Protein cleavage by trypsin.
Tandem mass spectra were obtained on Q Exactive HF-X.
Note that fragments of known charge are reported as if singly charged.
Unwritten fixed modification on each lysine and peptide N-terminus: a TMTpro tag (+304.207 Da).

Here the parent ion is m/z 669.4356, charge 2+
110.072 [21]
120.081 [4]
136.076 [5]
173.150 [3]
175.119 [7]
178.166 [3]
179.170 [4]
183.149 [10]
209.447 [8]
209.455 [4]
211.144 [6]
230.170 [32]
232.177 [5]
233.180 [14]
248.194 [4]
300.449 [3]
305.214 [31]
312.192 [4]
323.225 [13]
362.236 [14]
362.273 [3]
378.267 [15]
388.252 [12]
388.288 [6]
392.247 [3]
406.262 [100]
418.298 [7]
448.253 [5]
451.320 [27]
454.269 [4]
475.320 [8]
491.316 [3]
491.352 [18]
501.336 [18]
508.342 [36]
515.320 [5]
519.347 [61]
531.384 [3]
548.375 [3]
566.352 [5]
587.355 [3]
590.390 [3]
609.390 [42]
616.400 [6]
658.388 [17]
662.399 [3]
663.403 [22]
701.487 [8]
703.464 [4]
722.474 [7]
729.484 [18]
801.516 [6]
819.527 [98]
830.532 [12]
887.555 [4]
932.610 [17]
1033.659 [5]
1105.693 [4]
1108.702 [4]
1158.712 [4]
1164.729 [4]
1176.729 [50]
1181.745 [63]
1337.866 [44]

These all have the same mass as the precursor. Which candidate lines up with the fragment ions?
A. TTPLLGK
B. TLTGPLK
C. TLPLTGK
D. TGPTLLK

The peptide is TLPLTGK (C). b and y ions with a match: 6 for A, 6 for B, 12 for C and 4 for D.

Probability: 0.99
Ions assigned:
y1+: 451.320
y2+: 508.342
y3+: 609.390
y4+: 722.474
y5+: 819.527
y6+: 932.610
b1+: 406.262
b2+: 519.347
b3+: 616.400
b4+: 729.484
b5+: 830.532
b6+: 887.555
y2-NH3+: 491.316
y5-H2O+: 801.516
b2-H2O+: 501.336
a1+: 378.267
a2+: 491.352
a4+: 701.487
precursor+: 1337.866
int. LP-CO: 183.149
int. LP: 211.144
int. PLT: 312.192
whole tag: 305.214